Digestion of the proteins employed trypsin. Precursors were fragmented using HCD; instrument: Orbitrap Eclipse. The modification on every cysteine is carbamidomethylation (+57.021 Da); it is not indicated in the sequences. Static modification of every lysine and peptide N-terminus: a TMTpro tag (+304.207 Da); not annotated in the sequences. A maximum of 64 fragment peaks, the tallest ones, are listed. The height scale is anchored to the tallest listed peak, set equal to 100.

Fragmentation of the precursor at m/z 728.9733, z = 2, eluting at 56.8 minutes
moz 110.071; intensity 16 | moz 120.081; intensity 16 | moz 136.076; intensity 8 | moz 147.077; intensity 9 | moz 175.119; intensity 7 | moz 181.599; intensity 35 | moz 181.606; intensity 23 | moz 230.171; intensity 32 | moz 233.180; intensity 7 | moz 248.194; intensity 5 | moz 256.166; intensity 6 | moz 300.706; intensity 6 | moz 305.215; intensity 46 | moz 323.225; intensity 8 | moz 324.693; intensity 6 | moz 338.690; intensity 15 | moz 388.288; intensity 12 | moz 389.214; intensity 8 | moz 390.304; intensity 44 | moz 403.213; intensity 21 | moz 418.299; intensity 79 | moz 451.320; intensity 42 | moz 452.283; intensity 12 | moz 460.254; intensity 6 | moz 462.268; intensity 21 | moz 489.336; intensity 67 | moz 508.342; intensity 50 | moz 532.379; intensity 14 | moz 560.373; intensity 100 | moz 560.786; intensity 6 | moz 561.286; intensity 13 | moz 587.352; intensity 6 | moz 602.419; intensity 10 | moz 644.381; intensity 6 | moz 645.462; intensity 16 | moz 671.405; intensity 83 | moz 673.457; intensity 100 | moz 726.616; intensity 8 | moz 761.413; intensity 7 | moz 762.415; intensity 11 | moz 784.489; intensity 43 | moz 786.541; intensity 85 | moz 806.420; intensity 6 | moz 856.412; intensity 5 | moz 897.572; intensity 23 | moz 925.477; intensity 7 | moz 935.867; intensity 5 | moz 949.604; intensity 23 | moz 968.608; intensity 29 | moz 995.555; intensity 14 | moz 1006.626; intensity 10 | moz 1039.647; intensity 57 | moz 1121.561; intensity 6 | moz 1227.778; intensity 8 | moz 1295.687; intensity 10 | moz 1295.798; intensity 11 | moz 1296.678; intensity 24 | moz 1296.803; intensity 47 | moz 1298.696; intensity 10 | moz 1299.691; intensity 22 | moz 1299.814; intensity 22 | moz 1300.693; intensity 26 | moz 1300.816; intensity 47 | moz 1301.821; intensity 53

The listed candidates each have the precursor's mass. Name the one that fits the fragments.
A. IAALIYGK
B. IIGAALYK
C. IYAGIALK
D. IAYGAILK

Answer: A

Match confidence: firm
Fragment assignments:
immonium Y 136.076
int(AAL) 256.166
intact tag 305.215
a1 390.304
b1 418.299
y1 451.320
b2 489.336
y2 508.342
a3 532.379
b3 560.373
a4 645.462
y3 671.405
b4 673.457
y4 784.489
b5 786.541
y5 897.572
b6 949.604
y6 968.608
b7 1006.626
y7 1039.647